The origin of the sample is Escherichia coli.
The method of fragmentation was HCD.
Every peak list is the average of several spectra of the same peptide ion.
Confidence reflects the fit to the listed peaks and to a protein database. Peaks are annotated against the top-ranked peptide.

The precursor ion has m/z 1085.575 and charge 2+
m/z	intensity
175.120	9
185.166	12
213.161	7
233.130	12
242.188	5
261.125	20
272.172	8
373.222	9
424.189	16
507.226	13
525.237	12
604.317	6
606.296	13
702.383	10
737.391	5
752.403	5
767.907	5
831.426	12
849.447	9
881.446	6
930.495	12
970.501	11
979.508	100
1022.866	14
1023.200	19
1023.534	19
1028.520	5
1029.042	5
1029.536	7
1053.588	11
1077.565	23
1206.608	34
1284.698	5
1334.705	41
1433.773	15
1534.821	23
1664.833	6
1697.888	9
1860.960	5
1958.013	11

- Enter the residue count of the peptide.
  The peptide is 18 residues long.

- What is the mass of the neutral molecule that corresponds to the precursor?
  Take the m/z, subtract 1.00728, multiply what remains by 2, and you get 2169.135 Da.

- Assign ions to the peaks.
  979.51 (y16²⁺), 1334.71 (y11), 1206.61 (y10), 1077.57 (y9), 1534.82 (y13), 261.13 (PY internal), 424.19 (PYY internal), 1433.77 (y12), 185.17 (a2), 233.13 (PY-CO internal), 831.43 (y7), 930.50 (y8), 525.24 (PYYT internal), 1958.01 (y16), 970.50 (y16-H2O²⁺), 702.38 (y6), 373.22 (y3), 175.12 (y1), 849.45 (y14²⁺), 1697.89 (y14), 272.17 (y2), 1029.54 (y17²⁺+i), 213.16 (b2), 1860.96 (y15), 737.39 (b6), 752.40 (PYYTVK internal), 1029.04 (y17²⁺)

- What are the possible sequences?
  LVPYYTVKEFVESLETPR
Assignment confidence: near certain, 99%

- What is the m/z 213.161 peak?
  The ion at m/z 213.161 is b2, corresponding to the first 2 residues (LV), charge 1+.

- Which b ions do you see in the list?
  b2 and b6.

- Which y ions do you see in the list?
  y1, y2, y3, y6, y7, y8, y9, y10, y11, y12, y13, y14, y15, y16 and y17.

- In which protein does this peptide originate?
  6-phosphogluconate dehydrogenase, decarboxylating (gnd, P00350), residues 51 to 68.